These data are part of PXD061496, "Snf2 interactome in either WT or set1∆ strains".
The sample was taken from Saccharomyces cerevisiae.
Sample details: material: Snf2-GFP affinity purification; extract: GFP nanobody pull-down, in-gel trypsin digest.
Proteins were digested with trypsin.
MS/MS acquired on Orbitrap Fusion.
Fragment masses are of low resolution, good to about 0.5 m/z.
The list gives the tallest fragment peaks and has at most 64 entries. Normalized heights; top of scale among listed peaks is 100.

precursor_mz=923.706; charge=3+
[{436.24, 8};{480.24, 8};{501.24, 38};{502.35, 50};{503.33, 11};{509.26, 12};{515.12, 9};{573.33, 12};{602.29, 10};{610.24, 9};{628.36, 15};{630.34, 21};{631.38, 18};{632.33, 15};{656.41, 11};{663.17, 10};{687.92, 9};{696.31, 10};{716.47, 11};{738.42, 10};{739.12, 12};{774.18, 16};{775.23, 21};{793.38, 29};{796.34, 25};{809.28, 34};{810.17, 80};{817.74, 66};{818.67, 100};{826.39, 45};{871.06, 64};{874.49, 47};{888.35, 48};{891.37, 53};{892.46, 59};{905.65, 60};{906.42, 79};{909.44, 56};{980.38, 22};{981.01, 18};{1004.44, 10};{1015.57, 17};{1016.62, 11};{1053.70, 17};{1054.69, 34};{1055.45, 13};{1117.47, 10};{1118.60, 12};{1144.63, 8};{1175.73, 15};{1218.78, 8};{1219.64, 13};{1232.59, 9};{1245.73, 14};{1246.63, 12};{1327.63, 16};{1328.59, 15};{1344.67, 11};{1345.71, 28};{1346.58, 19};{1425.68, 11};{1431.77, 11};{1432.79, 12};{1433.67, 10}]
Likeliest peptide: SSSASNEFVPN(deam)TSDNNNN(deam)SNNHNM(ox)R
Probability: 20%
Alternative assignments: SSSASNEFVPNTSDNN(deam)NN(deam)SNNHNM(ox)R (15%); SSSASNEFVPN(deam)TSDNNN(deam)NSNNHNM(ox)R (10%); SSSASNEFVPNTSDN(deam)NNN(deam)SNNHNM(ox)R (5%)
The fragments leave the site open.
Peak annotations under the best match:
810.17 b8
909.44 b9
891.37 b9-H2O
502.35 y8^2
888.35 y7
793.38 b8-NH3
1345.71 y11
980.38 y17^2
1346.58 y11 isotope
774.18 y13^2
1327.63 y11-H2O
1328.59 y11-H2O isotope
1175.73 y20^2
573.33 y4
1118.60 y19^2
1117.47 y9
663.17 b7
436.24 y3
1218.78 y21^2